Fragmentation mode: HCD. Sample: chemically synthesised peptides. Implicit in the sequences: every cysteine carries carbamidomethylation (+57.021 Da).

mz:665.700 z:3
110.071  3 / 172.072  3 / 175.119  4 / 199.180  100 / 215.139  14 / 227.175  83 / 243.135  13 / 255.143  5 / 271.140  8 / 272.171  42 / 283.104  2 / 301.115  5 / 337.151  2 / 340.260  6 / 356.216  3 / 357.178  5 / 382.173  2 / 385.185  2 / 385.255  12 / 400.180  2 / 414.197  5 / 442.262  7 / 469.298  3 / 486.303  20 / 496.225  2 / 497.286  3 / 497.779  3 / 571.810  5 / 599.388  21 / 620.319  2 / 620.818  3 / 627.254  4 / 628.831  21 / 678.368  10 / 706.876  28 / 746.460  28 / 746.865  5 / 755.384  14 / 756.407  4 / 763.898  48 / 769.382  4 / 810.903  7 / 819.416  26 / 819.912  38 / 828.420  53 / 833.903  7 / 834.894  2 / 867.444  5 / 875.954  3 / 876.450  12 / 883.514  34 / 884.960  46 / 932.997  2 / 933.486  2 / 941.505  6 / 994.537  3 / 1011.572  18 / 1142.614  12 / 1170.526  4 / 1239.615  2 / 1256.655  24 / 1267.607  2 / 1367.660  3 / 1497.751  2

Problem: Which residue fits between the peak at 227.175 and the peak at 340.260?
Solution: For a gap of 113.085, the match is leucine or isoleucine (L/I), with residue mass 113.084.

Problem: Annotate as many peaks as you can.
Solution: 175.119 y1 +R; 272.171 y2 +P; 385.255 y3 +I; 486.303 y4 +T; 599.388 y5 +L; 746.460 y6 +F; 883.514 y7 +H; 442.262 y7++; 1011.572 y8 +Q; 1142.614 y9 +M; 571.810 y9++; 1256.655 y10 +N; 628.831 y10++; 678.368 y11++ +V; 706.876 y12++ +G; 763.898 y13++ +N; 828.420 y14++ +E; 884.960 y15++ +I; 941.505 y16++ +L; 227.175 b2 +LL; 340.260 b3 +I; 469.298 b4 +E; 255.143 y2-NH3; 994.537 y8-NH3; 497.286 y8-H2O++; 497.779 y8-NH3++; 620.319 y10-NH3++; 819.416 y14-H2O++; 819.912 y14-NH3++; 875.954 y15-H2O++; 876.450 y15-NH3++; 932.997 y16-NH3++; 199.180 a2; 172.072 internal NG; 215.139 internal LT; 243.135 internal IE; 271.140 internal NGV; 283.104 internal ENG-H2O; 301.115 internal ENG; 356.216 internal LIE; 357.178 internal IEN; 385.185 internal NGVN; 400.180 internal ENGV; 414.197 internal IENG; 110.071 Imm-H; 620.818 y10-NH3++ iso1

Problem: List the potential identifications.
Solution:
#1 LLIENGVNMQHFLTIPR | 0.99

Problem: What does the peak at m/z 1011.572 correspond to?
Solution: m/z 1011.572 is labelled y8, which refers to the last 8 residues (QHFLTIPR), charge 1+.